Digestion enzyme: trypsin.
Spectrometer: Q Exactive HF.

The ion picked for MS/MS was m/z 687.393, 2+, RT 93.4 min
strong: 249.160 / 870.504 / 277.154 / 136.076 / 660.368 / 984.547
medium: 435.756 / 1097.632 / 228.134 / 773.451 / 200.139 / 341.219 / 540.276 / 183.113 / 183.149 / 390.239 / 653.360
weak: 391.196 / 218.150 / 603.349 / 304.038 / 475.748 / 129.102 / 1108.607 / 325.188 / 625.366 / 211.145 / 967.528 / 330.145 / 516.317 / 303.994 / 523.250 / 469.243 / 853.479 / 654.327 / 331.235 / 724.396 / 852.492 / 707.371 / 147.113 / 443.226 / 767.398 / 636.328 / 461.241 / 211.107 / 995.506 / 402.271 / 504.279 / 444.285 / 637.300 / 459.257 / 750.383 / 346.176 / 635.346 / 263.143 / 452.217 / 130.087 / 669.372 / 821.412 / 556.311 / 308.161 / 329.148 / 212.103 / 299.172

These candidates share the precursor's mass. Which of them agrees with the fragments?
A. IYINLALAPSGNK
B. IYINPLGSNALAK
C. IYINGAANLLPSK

Answer: B

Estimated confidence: 0.99
Fragment annotation: y1-H2O (129.102); y1-NH3 (130.087); Imm-Y (136.076); y1 (147.113); int. PL-CO (183.149); y2-H2O (200.139); int. PL (211.145); int. NP (212.103); y2 (218.150); int. IN (228.134); a2 (249.160); b2 (277.154); int. NAL (299.172); int. INP (325.188); y3 (331.235); b3 (390.239); int. YIN (391.196); y4 (402.271); y9++ (435.756); int. PLGSN (469.243); b4 (504.279); y5 (516.317); int. PLGSNA (540.276); y6 (603.349); y7 (660.368); y8 (773.451); y9-H2O (852.492); y9-NH3 (853.479); y9 (870.504); y10-NH3 (967.528); y10 (984.547); y11 (1097.632)